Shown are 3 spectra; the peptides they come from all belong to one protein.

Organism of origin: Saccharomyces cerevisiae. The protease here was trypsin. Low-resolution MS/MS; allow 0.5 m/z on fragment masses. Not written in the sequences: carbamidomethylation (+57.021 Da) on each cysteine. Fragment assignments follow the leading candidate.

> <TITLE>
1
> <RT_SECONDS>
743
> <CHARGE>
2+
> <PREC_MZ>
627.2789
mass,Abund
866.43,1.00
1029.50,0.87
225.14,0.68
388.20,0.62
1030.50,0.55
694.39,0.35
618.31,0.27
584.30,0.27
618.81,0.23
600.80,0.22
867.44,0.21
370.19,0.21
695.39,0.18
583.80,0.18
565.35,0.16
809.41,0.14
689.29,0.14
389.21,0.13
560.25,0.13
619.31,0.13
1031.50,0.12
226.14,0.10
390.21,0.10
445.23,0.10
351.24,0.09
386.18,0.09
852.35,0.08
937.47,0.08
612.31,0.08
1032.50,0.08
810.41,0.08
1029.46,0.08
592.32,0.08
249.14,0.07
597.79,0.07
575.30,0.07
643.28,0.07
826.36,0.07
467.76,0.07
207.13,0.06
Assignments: 565.35 [y4] | 694.39 [y5 +E] | 809.41 [y6 +D] | 866.43 [y7 +G] | 1029.50 [y8 +Y] | 583.80 [y9^2+ +H] | 225.14 [b2 +SH] | 388.20 [b3 +Y] | 445.23 [b4 +G] | 560.25 [b5 +D] | 689.29 [b6 +E] | 852.35 [b7 +Y] | 207.13 [b2-18] | 370.19 [b3-18] | 937.47 [a8] | 618.31 [prec-18^2+] | 389.21 [b3 13C] | 695.39 [y5 13C] | 810.41 [y6 13C] | 867.44 [y7 13C] | 1030.50 [y8 13C]
Shortlist:
1) SHYGDEYINR (99%)

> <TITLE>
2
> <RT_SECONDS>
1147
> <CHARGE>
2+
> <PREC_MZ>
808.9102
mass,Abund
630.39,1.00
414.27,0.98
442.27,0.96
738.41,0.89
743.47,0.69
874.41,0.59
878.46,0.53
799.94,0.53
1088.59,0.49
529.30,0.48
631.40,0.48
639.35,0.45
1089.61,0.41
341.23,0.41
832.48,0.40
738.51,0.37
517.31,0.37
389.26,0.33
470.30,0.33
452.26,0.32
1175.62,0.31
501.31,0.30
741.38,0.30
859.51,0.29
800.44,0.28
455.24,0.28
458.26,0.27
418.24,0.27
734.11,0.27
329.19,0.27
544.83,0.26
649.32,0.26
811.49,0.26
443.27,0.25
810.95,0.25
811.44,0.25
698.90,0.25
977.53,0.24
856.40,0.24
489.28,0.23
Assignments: 389.26 [y3 +DVR] | 517.31 [y4 +Q] | 630.39 [y5 +L] | 743.47 [y6 +L] | 1088.59 [y9 +TED] | 544.83 [y9^2+] | 1175.62 [y10 +S] | 329.19 [b4] | 442.27 [b5 +L] | 529.30 [b6 +S] | 874.41 [b9 +TED] | 741.38 [b8-18] | 856.40 [b9-18] | 414.27 [a5] | 501.31 [a6] | 799.94 [prec-18^2+] | 443.27 [b5 13C] | 631.40 [y5 13C] | 1089.61 [y9 13C]
Shortlist:
1) AAEGLSTEDLLQDVR (99%)

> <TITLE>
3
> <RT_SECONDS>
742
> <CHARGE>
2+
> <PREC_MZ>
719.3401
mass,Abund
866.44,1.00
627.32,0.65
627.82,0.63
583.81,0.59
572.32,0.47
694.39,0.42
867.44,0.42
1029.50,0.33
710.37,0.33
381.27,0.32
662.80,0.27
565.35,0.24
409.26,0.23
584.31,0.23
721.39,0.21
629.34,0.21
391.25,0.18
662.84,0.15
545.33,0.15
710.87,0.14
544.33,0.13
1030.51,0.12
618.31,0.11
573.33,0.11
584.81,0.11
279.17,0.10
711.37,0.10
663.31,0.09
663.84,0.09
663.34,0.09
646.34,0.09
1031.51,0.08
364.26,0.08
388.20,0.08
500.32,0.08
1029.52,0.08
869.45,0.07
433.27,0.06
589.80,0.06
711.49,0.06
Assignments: 565.35 [y4] | 694.39 [y5 +E] | 866.44 [y7 +GD] | 1029.50 [y8 +Y] | 583.81 [y9^2+ +H] | 627.32 [y10^2+ +S] | 662.80 [y11^2+ +A] | 409.26 [b4] | 572.32 [b5 +Y] | 629.34 [b6 +G] | 618.31 [y10-18^2+] | 391.25 [b4-18] | 381.27 [a4] | 544.33 [a5] | 710.37 [prec-18^2+] | 573.33 [b5 13C] | 867.44 [y7 13C]
Shortlist:
1) LASHYGDEYINR (99%)

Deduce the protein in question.
C-8 sterol isomerase ERG2 (ERG2, P32352).

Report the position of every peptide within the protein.
AAEGLSTEDLLQDVR (49-63), LASHYGDEYINR (66-77), SHYGDEYINR (68-77).

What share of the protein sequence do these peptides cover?
The peptides include 27 of the 222 residues of the protein (12%).